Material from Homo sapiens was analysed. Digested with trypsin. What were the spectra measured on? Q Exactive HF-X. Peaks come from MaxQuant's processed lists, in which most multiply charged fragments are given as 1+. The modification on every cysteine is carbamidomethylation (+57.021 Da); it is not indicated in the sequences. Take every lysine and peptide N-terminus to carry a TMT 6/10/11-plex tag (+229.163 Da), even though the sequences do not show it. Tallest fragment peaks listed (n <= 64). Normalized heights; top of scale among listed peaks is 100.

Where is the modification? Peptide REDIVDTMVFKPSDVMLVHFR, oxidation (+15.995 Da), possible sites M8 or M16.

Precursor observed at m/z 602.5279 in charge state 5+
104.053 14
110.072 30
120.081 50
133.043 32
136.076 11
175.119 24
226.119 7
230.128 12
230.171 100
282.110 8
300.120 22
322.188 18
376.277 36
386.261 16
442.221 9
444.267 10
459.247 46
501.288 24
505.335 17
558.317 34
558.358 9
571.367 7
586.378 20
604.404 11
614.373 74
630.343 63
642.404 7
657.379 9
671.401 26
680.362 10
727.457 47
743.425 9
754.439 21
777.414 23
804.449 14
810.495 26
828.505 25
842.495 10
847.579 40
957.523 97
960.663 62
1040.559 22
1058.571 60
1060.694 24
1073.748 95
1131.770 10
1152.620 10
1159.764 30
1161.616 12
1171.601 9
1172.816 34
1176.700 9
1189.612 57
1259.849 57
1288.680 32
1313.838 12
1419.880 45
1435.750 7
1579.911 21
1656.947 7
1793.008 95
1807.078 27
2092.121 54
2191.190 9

Checked against b8 at 1189.612, b11 at 1793.008 and b14 at 2092.121: M16 fits, no fit for M8. The peptide is REDIVDTMVFKPSDVM[Oxidation]LVHFR; the site is M16.

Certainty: secure, 99%
Interpreted peaks: 175.119 y1; 322.188 y2; 459.247 y3; 230.128 y3 2+; 558.317 y4; 671.401 y5; 630.343 b3; 743.425 b4; 842.495 b5; 957.523 b6; 1058.571 b7; 1189.612 b8; 1288.680 b9; 1435.750 b10; 1793.008 b11; 2092.121 b14; 2191.190 b15; 442.221 y3-NH3; 754.439 y6-CH4SO; 1152.620 y10-CH4SO; 1656.947 y12-CH4SO; 1040.559 b7-H2O; 1171.601 b8-H2O; 1161.616 a8; 282.110 internal-PSD-H2O; 300.120 internal-PSD; 505.335 internal-FK; 604.404 internal-VFK; 657.379 internal-KPSD; 104.053 immonium M; 110.072 immonium H; 120.081 immonium F; 230.171 cleaved tag